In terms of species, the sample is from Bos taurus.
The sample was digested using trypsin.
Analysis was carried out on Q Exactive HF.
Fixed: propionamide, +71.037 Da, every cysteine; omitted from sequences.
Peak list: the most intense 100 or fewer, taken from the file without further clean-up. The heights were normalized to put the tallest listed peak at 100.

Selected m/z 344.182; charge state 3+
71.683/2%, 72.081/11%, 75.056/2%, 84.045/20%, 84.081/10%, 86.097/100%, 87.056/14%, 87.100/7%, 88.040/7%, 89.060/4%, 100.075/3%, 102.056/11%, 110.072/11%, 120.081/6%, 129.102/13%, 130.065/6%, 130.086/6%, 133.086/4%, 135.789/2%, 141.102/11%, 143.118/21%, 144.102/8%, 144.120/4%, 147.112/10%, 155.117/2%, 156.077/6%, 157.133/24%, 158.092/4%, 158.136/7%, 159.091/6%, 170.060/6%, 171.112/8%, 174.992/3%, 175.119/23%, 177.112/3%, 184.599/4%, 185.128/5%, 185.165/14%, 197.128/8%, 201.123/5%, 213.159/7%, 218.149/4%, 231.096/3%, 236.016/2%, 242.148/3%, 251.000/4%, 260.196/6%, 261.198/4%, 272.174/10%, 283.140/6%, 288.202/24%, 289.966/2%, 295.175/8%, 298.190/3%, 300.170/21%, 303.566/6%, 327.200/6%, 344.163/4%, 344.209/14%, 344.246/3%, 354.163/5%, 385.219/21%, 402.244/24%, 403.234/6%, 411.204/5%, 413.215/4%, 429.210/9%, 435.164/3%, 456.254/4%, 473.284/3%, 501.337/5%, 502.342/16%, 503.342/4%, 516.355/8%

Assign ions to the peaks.
y1 = 175.119 | y2 = 288.202 | y3 = 402.244 | y4 = 473.284 | b2 = 300.170 | b3 = 429.210 | y1-NH3 = 158.092 | y3-NH3 = 385.219 | y4-NH3 = 456.254 | b3-H2O = 411.204 | a2 = 272.174 | immonium E-H2O = 84.045 | immonium L/I = 86.097 | immonium N = 87.056 | immonium E = 102.056 | immonium W = 159.091 | immonium L/I+i = 87.100

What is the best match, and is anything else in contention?
IWEEANLR
Confidence: high
Also possible: -